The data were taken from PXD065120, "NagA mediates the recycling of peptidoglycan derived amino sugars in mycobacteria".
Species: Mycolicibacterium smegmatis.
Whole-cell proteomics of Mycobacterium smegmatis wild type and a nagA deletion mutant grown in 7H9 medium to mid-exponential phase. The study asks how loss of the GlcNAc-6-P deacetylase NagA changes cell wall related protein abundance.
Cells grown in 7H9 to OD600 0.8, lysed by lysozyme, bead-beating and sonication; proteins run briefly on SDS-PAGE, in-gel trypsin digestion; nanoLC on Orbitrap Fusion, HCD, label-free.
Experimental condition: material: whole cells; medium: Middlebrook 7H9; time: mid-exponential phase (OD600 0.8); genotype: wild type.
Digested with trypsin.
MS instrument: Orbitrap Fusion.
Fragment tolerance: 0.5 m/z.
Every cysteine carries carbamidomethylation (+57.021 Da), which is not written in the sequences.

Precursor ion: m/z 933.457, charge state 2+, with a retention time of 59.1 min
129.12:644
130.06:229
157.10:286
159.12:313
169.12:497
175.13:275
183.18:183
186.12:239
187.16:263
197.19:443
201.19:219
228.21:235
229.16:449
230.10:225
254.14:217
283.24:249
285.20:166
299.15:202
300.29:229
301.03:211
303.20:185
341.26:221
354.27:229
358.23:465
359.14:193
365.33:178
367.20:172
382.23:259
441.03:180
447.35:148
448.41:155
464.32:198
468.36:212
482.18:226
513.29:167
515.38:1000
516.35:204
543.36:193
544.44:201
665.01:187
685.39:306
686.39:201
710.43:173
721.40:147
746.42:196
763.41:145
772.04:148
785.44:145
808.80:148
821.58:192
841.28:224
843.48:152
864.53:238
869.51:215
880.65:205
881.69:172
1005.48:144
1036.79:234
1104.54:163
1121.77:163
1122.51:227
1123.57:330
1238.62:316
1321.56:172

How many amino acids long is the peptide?
Length: 18 residues.

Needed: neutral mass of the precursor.
The neutral mass is 1864.899 Da, from (m/z − 1.00728) × 2.

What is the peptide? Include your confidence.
{"ANPVVM[+15.9949]DSSTYGLPVGSR": "secure"}

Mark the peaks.
m/z 515.38: y5
m/z 169.12: b2-NH3
m/z 1123.57: y11
m/z 1238.62: y12
m/z 685.39: y7
m/z 157.10: y1-H2O
m/z 175.13: y1
m/z 382.23: b4
m/z 283.24: b3
m/z 186.12: b2
m/z 354.27: a4
m/z 516.35: y5 isotope
m/z 464.32: b5-NH3

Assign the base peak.
m/z 515.38 represents y5, namely the last 5 residues (PVGSR), charge 1+.

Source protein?
ErfK/YbiS/YcfS/YnhG family protein (MSMEG_1322, A0QS24), residues 311 to 328.